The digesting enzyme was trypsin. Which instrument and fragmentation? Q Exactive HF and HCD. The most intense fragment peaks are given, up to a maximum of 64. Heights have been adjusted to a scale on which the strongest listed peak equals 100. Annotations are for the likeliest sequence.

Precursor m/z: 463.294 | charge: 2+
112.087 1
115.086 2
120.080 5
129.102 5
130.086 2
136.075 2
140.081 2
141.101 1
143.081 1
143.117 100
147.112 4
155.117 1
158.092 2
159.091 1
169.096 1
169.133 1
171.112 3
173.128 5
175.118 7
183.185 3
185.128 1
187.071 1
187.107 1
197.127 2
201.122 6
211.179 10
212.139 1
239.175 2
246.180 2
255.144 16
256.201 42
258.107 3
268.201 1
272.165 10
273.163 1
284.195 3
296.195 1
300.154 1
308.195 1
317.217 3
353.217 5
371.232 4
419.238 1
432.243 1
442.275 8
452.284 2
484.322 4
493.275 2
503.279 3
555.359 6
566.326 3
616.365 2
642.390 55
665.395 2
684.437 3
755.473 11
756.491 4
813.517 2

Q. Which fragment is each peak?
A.
  112.09 R-NH3 immonium
  143.12 a1
  158.09 y1-NH3
  169.13 int VP-CO
  171.11 b1
  173.13 int IS-CO
  175.12 y1
  185.13 int IA
  197.13 int VP
  201.12 int IS
  255.14 y2-NH3
  256.20 a2
  284.20 b2
  353.22 b3-H2O
  442.28 y4
  642.39 y6
  755.47 y7

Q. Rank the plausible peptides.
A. (cam)-LISIAVPR [90%]